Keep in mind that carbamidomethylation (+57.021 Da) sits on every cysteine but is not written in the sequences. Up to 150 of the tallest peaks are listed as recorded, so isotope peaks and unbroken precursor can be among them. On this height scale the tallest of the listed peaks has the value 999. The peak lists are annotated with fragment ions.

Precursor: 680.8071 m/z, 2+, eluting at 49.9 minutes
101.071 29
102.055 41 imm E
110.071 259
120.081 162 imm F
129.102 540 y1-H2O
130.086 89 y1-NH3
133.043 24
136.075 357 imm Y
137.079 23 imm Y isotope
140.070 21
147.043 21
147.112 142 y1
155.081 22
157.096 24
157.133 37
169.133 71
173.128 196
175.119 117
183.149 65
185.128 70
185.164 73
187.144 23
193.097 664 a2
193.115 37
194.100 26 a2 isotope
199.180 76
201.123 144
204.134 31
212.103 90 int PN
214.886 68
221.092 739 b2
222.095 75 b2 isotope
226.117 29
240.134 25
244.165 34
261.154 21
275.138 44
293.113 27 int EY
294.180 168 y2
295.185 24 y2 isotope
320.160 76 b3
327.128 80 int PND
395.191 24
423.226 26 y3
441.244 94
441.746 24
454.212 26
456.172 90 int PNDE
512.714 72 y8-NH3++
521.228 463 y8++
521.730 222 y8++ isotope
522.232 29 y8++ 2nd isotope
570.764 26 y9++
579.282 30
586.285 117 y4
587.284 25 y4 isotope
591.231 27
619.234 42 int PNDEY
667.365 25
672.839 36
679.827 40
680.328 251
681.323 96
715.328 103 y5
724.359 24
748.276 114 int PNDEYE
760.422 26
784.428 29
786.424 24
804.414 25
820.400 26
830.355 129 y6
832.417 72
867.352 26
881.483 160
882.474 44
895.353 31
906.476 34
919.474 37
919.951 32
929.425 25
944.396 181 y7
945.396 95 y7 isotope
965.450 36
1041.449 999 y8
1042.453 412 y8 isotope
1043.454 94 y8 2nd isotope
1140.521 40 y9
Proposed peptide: GYVPNDEYEFK (0.99)
Modified residues: none
Elemental formula: C63H85N13O21
Theoretical neutral mass: 1359.5983 Da
Error: +1.0 ppm
Intensity explained: 70%
Cleavages seen: 9 of 10
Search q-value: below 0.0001
From protein: EndoU domain-containing protein (100123127, A0A7M7TAS4)
Residues: 497-507
Species: Nasonia vitripennis
Measured neutral mass: 1359.600 Da
Order taken from the database: G1-Y2

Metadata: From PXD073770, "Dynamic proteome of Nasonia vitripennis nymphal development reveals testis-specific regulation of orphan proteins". The sample analysed here came from Nasonia vitripennis. The digest was prepared with trypsin. The data come from Q Exactive HF.